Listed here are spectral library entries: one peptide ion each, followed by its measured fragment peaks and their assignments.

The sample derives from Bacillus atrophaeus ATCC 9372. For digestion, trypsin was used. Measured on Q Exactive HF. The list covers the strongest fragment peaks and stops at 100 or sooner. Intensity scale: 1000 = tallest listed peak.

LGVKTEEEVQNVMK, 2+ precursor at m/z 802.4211
125.086 / 75
129.102 / 1000 "y1-H2O"
147.112 / 139 "y1"
173.113 / 73
181.029 / 82
243.108 / 95 "QN internal"
278.153 / 189 "y2"
303.467 / 87
357.175 / 147 "EVQ internal"
491.265 / 115 "y4"
574.319 / 90
667.829 / 324 "y11 2+"
793.917 / 96 "precursor-NH3 2+"
818.357 / 150
976.473 / 110 "y8"
985.510 / 113 "b9"
1105.518 / 154 "y9"
1206.572 / 452 "y10"
1206.827 / 96
1207.558 / 315
1334.617 / 120
1335.645 / 96
1369.049 / 83
Certainty: near certain

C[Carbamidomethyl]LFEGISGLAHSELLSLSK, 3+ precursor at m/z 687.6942
143.118 / 54 "GI-CO internal"
147.113 / 73 "y1"
155.117 / 99
159.092 / 28
161.038 / 48
171.113 / 42 "GI internal"
175.119 / 47
183.113 / 66 "IS-H2O internal"
185.164 / 50
187.072 / 27 "EG internal"
201.105 / 31
201.123 / 73 "IS internal"
207.111 / 21
213.160 / 21
215.139 / 21
216.134 / 39 "y2-H2O"
217.136 / 40
225.123 / 29
228.115 / 29
229.099 / 87
233.165 / 25
234.144 / 165 "y2"
242.149 / 104 "GLA internal"
246.126 / 1000 "a2"
248.121 / 55
249.123 / 66 "FE-CO internal"
249.158 / 37
258.145 / 45 "GIS internal"
274.121 / 332 "b2"
277.118 / 101 "FE internal"
334.138 / 127 "FEG internal"
347.227 / 53 "y3"
419.229 / 51
421.190 / 159 "b3"
434.261 / 87 "y4"
447.225 / 23 "LFEG internal"
466.241 / 30
507.285 / 54 "y9 2+"
537.256 / 21
542.806 / 31 "y10 2+"
547.342 / 45 "y5"
627.854 / 34 "y12 2+"
631.338 / 23
637.329 / 26
643.328 / 31
651.820 / 20
652.007 / 25
657.675 / 23
660.430 / 31 "y6"
671.373 / 135 "y13 2+"
672.684 / 30
682.026 / 29 "precursor-NH3 3+"
727.908 / 40 "y14 2+"
729.374 / 26
729.874 / 47
733.429 / 23
734.436 / 25
747.404 / 33
753.440 / 20
756.425 / 179 "y15 2+"
785.913 / 35
789.463 / 41 "y7"
795.392 / 30
811.936 / 73 "y16-H2O 2+"
812.448 / 53
820.952 / 93 "y16 2+"
821.444 / 124
832.498 / 21
833.496 / 49
848.488 / 42
876.502 / 168 "y8"
885.965 / 33 "y17-NH3 2+"
890.473 / 30
892.971 / 65
894.480 / 221 "y17 2+"
903.533 / 31
904.536 / 34
908.474 / 38
912.451 / 25
977.505 / 24
995.533 / 35
1013.563 / 153 "y9"
1018.561 / 43
1019.570 / 103
1084.597 / 156 "y10"
1090.590 / 26
1108.591 / 31
1128.516 / 29
1131.644 / 47
1132.655 / 159
1147.605 / 21
1241.587 / 21
1254.704 / 64 "y12"
1278.695 / 22
1341.728 / 163 "y13"
1343.723 / 30
1354.695 / 23
1355.688 / 31
1441.718 / 23
1512.811 / 23
Certainty: near certain

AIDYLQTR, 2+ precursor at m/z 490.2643
69.070 / 24
70.029 / 28
70.066 / 104
72.081 / 392
84.045 / 91 "imm(Q-NH3)"
84.081 / 388
86.097 / 1000 "imm(L/I)"
101.071 / 65 "imm(Q)"
101.108 / 35
102.055 / 89
107.798 / 23
110.071 / 32
120.081 / 78
129.066 / 29
129.102 / 699
130.086 / 95
136.075 / 78 "imm(Y)"
143.118 / 29
147.113 / 176
157.133 / 892 "a2"
169.132 / 43
173.129 / 28
175.118 / 93 "y1"
185.128 / 195 "b2"
187.071 / 45
201.123 / 53 "ID-CO internal"
215.103 / 28
226.117 / 80
229.117 / 50 "ID internal"
233.130 / 46
237.114 / 24
241.048 / 23
243.138 / 23
244.128 / 53
251.102 / 85 "DY-CO internal"
261.155 / 81
276.165 / 51 "y2"
279.096 / 95 "DY internal"
298.409 / 25
300.155 / 94 "b3"
332.192 / 71
392.179 / 37 "IDY internal"
404.225 / 111 "y3"
419.993 / 40
435.271 / 40
445.275 / 68
471.213 / 26
471.703 / 30
480.712 / 37
482.236 / 86
517.310 / 139 "y4"
556.314 / 31
566.312 / 50
574.318 / 51
595.261 / 39
680.371 / 207 "y5"
751.333 / 24
752.368 / 43
781.328 / 37
782.324 / 39
795.399 / 442 "y6"
Certainty: near certain